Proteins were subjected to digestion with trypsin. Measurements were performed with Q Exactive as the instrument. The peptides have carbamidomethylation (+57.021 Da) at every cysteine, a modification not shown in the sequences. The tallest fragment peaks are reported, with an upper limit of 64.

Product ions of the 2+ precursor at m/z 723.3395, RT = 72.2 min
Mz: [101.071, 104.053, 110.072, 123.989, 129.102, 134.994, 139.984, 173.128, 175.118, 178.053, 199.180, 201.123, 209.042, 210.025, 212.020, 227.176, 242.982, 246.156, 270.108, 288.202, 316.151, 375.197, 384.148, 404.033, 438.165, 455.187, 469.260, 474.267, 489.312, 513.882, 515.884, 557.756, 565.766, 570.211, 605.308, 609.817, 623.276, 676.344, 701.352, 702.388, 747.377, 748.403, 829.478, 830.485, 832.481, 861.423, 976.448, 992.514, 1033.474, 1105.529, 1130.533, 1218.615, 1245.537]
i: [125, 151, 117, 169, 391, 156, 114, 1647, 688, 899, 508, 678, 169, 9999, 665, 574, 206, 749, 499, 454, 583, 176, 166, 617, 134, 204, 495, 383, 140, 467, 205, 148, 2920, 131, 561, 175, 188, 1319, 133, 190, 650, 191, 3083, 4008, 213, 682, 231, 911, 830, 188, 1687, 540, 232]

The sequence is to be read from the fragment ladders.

The precursor, m/z 723.3395 with charge state 2+, has neutral mass 1444.664 Da.

We read the y series from the C-terminus, starting from water plus a proton (19.018):
y1 175.118: +156.100 = R
y2 246.156: +71.038 = A
y3 375.197: +129.041 = E
y4 474.267: +99.070 = V
y5 605.308: +131.041 = M
y6 676.344: +71.036 = A
y7 747.377: +71.033 = A
y8 861.423: +114.046 = N
y9 976.448: +115.025 = D
y10 1033.474: +57.026 = G
y11 1130.533: +97.059 = P
Final y -> MH+: 315.14 = a gap that could be E + W

Take a proton (1.007) as the start and read the b series from the N-terminus:
b2 201.123: +200.116 = a gap that could be L/I + S, or T + V
b3 316.151: +115.028 = D

Sequence with mass gaps: <200.116>DPGDNAAMVEAR.

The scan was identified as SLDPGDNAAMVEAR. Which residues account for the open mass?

The gap of 200.116 is SL, calculated 200.116.
Peptide mass: 1444.662 Da (calculated).

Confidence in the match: confident
Fragment matches:
immonium M 104.05
a(2) 173.13
y(1) 175.12
b(2) 201.12
y(2) 246.16
internal DPG 270.11
b(3) 316.15
y(3) 375.20
internal PGDN 384.15
internal PGDNA 455.19
y(4) 474.27
y(11)++ 565.77
y(5) 605.31
y(12)++ 623.28
y(6) 676.34
y(7) 747.38
y(8) 861.42
y(9) 976.45
y(10) 1033.47
y(11) 1130.53
y(12) 1245.54